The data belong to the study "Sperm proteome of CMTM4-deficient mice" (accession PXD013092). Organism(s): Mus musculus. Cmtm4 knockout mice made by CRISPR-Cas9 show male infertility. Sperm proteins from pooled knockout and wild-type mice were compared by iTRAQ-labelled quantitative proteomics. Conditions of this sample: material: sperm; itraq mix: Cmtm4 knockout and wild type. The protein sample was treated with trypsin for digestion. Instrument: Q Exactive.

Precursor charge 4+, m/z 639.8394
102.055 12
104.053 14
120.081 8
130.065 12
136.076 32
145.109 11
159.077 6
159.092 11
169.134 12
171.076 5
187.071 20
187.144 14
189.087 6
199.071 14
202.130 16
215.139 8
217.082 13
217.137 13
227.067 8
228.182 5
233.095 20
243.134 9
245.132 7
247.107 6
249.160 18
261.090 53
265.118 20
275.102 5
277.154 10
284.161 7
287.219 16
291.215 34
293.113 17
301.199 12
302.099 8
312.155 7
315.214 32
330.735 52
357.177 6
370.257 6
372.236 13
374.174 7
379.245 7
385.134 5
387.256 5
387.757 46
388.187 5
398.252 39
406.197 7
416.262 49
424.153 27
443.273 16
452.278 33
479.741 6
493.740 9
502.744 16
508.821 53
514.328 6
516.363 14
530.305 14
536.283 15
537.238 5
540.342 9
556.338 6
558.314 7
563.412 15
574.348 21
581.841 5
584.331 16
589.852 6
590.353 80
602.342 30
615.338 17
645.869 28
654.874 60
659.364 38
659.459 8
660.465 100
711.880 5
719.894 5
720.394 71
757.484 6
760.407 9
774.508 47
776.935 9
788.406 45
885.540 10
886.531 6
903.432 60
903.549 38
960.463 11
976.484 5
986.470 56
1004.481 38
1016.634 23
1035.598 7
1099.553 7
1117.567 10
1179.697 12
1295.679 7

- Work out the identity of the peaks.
  y1 291.215; y2 563.412; y3 660.465; y3 2+ 330.735; y4 774.508; y4 2+ 387.757; y5 903.549; y5 2+ 452.278; y6 1016.634; y6 2+ 508.821; y7 1179.697; y7 2+ 590.353; y8 2+ 654.874; y9 2+ 720.394; y10 2+ 776.935; b1 202.130; b2 315.214; b3 416.262; b4 602.342; b5 659.364; b6 788.406; b7 903.432; b8 1004.481; b9 1117.567; y4-NH3 757.484; y4-NH3 2+ 379.245; y5-H2O 885.540; y5-NH3 886.531; y5-H2O 2+ 443.273; y7-NH3 2+ 581.841; y8-H2O 2+ 645.869; y9-NH3 2+ 711.880; b3-H2O 398.252; b4-H2O 584.331; b8-H2O 986.470; b9-H2O 1099.553; a2 287.219; a4 574.348; a6 760.407; a8 976.484; int(GE-CO) 159.077; int(GE) 187.071; int(IT-CO) 187.144; int(DT-CO) 189.087; int(DT-H2O) 199.071; int(IT) 215.139; int(DT) 217.082; int(LM-CO) 217.137; int(ME-CO) 233.095; int(LE) 243.134; int(LM) 245.132; int(YL-CO) 249.160; int(ME) 261.090; int(EY-CO) 265.118; int(EY-H2O) 275.102; int(YL) 277.154; int(EY) 293.113; int(GED) 302.099; int(LEN) 357.177; int(PK(+144.10)) 370.257; int(LME) 374.174; int(EYL-H2O) 388.187; int(EYL) 406.197; int(MEY) 424.153; int(LMEY) 537.238; E immonium 102.055; M immonium 104.053; Y immonium 136.076; W immonium 159.092; whole tag 145.109

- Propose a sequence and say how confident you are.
  (+144.10)-GITWGEDTLMEYLENPK(+144.10)K(+144.10) [0.99]